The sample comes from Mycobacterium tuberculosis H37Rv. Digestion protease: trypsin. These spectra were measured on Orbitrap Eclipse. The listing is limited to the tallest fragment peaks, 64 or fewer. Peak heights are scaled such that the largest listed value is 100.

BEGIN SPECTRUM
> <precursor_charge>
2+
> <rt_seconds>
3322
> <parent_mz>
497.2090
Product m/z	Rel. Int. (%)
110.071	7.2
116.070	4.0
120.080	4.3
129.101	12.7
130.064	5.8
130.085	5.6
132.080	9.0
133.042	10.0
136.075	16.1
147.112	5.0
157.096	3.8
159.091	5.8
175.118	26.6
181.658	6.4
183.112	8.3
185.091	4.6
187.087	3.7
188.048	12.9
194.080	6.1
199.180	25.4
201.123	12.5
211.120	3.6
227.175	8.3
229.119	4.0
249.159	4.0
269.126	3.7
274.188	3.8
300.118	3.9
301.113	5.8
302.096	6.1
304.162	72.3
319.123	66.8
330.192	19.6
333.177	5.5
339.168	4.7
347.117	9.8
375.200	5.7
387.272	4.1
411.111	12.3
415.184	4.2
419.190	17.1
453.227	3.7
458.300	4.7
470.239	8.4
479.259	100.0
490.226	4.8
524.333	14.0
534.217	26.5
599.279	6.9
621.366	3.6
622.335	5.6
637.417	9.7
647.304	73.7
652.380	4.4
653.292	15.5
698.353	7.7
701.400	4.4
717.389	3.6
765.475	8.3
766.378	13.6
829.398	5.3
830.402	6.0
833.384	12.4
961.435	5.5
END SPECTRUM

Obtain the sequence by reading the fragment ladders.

Converting the precursor at m/z 497.2090 (2+) to neutral mass gives 992.403 Da.

y fragments, read from the C-terminus, starting with one water and one proton (19.018):
y1 175.118: +156.100 = R
y2 304.162: +129.044 = E
y3 419.190: +115.028 = D
y4 534.217: +115.027 = D
y5 647.304: +113.087 = L/I
y6 833.384: +186.080 = W
Gap from the last y ion to MH+: 160.03 = C(+57.02)

The peptide comes out as C(cam)WLDDER, calculated mass 992.402 Da. The masses do not tell L from I, so that choice is not read from the ladders.

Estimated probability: 99%
Matched peaks: 133.04 = a1, 159.09 = W immonium, 175.12 = y1, 304.16 = y2, 319.12 = a2, 347.12 = b2, 419.19 = y3, 534.22 = y4, 647.30 = y5, 833.38 = y6
Likely interfering peptide: EVQIHLVR, charge 2, m/z 497.30; its peaks: 229.12 = b2, 274.19 = y2, 387.27 = y3, 524.33 = y4, 637.42 = y5, 765.48 = y6